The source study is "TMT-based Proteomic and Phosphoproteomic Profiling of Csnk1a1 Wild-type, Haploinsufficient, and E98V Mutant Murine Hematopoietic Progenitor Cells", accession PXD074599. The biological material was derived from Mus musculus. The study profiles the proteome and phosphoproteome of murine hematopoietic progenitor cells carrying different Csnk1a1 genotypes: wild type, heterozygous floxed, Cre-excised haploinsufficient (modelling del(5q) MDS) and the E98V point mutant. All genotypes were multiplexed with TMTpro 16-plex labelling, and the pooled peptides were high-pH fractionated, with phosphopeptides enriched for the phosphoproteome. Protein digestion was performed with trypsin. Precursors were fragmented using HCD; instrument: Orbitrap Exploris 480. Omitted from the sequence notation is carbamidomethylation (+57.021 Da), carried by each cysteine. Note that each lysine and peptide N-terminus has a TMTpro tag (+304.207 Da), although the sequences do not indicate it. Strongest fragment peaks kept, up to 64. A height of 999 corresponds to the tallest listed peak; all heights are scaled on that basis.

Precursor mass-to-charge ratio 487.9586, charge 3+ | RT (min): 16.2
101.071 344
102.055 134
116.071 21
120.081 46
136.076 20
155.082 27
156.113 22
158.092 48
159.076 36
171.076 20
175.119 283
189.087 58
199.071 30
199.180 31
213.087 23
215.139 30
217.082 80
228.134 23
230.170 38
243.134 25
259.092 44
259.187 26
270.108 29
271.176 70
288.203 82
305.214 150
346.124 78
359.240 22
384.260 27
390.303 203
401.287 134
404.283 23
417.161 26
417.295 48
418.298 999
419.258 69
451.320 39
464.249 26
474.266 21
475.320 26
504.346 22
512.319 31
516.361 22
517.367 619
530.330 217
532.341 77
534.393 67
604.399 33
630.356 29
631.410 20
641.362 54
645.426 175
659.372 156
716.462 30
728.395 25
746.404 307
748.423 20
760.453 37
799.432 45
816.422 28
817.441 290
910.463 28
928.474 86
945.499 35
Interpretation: LVQASEELLR (0.99)
Modified residues: only the fixed ones
Chemical formula: C58[13C]7H113N15[15N]2O20
Calculated mass: 1460.8523 Da
Error: +1.1 ppm
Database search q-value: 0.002
Precursor neutral mass: 1460.854 Da
Residues the ladder does not order: none
Peaks accounted for: 101.07 is imm Q; 102.06 is imm E; 158.09 is y1-NH3; 159.08 is internal-AS; 175.12 is y1; 189.09 is internal-SE-CO; 199.07 is internal-SE-H2O; 215.14 is internal-EL-CO; 217.08 is internal-SE; 228.13 is internal-VQ; 243.13 is internal-EL; 259.09 is internal-EE; 271.18 is y2-NH3; 288.20 is y2; 305.21 is intact tag; 346.12 is internal-SEE; 384.26 is y3-NH3; 390.30 is a1; 401.29 is y3; 417.16 is internal-ASEE; 418.30 is b1; 464.25 is y8-H2O 2+; 512.32 is y4-H2O; 517.37 is b2; 530.33 is y4; 641.36 is y5-H2O; 645.43 is b3; 659.37 is y5; 716.46 is b4; 728.40 is y6-H2O; 746.40 is y6; 799.43 is y7-H2O; 817.44 is y7; 928.47 is y8-NH3; 945.50 is y8